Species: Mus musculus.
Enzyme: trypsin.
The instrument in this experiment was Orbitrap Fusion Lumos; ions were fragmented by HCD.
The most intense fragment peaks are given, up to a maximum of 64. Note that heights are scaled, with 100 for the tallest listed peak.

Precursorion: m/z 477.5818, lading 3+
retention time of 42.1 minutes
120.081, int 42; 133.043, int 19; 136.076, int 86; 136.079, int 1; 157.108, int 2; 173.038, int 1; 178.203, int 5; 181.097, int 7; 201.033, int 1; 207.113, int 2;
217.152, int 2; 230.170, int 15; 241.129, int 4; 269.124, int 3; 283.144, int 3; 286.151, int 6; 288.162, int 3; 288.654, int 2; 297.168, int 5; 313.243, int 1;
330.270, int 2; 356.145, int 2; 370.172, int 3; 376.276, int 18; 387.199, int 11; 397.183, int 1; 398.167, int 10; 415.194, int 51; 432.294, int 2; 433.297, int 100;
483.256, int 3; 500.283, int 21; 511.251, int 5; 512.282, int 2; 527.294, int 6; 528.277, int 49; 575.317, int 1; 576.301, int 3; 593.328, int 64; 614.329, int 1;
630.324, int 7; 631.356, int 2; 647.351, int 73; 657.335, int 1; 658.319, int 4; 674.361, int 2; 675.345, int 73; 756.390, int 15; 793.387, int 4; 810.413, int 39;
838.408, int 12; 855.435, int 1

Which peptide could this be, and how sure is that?
REEIFYC[Carbamidomethyl]GK[TMT6plex] (high)

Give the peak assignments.
433.297 = y2, 136.076 = imm. Y, 647.351 = a5, 675.345 = b5, 593.328 = y3, 415.194 = b3, 528.277 = b4, 120.081 = imm. F, 810.413 = a6, 500.283 = a4, 133.043 = imm. C(cam), 376.276 = y1, 756.390 = y4, 230.170 = tag ion, 838.408 = b6, 387.199 = a3, 398.167 = b3-NH3, 286.151 = b2, 297.168 = y3^2, 511.251 = b4-NH3, 658.319 = b5-NH3, 269.124 = b2-NH3, 576.301 = y3-NH3, 288.654 = y3-NH3^2, 217.152 = y2^2, 397.183 = b3-H2O, 575.317 = y3-H2O, 657.335 = b5-H2O

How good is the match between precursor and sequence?
Expected m/z 477.5815; deviation +0.6 ppm.

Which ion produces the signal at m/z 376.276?
m/z 376.276 represents y1, namely the last residue (K), charge 1+.

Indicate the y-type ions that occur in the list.
y1, y2, y3 and y4.

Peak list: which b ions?
b2, b3, b4, b5 and b6.